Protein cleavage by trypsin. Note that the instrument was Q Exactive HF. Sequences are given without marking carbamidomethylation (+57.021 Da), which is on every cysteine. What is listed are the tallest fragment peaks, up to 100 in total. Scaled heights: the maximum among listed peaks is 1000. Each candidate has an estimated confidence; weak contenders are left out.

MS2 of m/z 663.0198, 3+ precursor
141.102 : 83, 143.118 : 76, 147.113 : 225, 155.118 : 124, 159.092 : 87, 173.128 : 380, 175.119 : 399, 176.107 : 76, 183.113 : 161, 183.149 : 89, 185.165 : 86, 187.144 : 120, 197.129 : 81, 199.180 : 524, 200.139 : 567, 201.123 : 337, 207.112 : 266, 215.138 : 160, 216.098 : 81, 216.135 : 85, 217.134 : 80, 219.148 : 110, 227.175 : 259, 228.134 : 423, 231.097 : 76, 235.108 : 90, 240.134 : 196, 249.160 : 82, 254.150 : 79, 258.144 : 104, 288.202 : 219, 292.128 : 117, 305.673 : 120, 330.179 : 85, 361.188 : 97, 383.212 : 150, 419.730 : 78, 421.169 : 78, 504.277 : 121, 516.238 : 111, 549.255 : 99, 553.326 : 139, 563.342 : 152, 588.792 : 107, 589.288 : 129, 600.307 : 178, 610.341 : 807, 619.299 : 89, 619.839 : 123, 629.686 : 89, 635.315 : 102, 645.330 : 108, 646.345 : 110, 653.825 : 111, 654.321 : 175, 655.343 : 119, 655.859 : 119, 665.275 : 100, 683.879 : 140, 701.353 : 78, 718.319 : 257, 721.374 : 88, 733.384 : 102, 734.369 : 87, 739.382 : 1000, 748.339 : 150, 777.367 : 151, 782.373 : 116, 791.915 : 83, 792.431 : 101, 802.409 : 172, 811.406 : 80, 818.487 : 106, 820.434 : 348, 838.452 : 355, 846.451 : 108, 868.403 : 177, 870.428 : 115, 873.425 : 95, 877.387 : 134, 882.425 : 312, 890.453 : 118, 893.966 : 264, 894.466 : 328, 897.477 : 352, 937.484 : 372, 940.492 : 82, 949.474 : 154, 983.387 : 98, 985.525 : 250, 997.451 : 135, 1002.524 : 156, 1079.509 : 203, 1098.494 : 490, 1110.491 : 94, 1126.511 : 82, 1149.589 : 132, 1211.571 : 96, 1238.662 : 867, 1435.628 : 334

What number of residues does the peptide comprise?
19 residues long.

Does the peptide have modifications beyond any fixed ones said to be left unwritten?
No.

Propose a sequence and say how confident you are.
1. LSFGSEKPGVFVEGGIHAR | 99%

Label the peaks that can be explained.
y7 (739.382), y12 (1238.662), y6 (610.341), internal GGI (228.134), y1 (175.119), a2 (173.128), y18(2+) (937.484), y8 (838.452), y16(2+) (820.434), b2 (201.123), y17(2+) 13C (894.466), y17(2+) (893.966), y9 (985.525), b2-H2O (183.113), b10 (1002.524), y3 (383.212), y13(2+) (683.879), y5 (553.326), b11 (1149.589), y12(2+) (619.839), y6(2+) (305.673), internal SFG (292.128), b8 (846.451), y7-H2O(2+) (361.188), y7-H2O (721.374), b3-H2O (330.179), y15(2+) (791.915), internal PGV (254.150), internal FGSE (421.169), y8(2+) (419.730)

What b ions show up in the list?
b2, b8, b10 and b11.